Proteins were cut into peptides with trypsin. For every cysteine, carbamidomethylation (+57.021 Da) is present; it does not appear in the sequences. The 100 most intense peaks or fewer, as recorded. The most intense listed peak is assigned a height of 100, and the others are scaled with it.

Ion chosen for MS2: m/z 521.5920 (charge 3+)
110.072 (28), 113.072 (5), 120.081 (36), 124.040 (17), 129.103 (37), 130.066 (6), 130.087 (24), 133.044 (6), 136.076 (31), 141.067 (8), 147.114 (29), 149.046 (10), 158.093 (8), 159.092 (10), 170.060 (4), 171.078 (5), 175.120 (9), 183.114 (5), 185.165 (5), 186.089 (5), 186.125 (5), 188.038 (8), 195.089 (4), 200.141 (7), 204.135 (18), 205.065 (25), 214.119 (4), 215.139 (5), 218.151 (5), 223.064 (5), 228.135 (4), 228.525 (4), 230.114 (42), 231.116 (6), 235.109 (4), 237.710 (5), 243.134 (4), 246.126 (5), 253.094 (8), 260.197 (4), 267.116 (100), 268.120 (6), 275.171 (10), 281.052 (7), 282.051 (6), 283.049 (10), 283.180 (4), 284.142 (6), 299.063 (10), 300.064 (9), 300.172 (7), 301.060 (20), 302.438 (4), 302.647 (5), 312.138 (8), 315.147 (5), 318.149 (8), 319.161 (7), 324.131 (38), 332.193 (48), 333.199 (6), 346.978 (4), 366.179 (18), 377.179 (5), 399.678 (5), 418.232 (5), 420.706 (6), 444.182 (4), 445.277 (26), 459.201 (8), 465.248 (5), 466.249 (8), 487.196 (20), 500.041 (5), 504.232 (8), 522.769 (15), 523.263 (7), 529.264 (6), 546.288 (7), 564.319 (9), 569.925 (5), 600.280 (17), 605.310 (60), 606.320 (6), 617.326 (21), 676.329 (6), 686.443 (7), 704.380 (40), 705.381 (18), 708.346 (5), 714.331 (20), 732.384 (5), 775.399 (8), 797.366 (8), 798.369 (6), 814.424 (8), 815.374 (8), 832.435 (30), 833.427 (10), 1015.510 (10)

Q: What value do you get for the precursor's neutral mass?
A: 1561.754 Da, i.e. (m/z − 1.00728) × 3.

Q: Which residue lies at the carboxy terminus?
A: Lysine, symbol K.

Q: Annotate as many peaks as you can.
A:
129.103 y1-H2O
130.087 y1-NH3
141.067 b2-CH4SO
147.114 y1
159.092 imm(W)
186.125 y2-H2O
204.135 y2
205.065 b2
318.149 b3
319.161 y3
418.232 y4
466.249 y10^2
504.232 b4
529.264 y5-NH3
546.288 y5
617.326 y6
714.331 b6-NH3
775.399 y8

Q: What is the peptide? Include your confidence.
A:
1. GM[+15.9949]IWQVGGTAQVDGK - 0.99

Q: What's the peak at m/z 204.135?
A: m/z 204.135 is assigned as y2, that is, the last 2 residues (GK), charge 1+.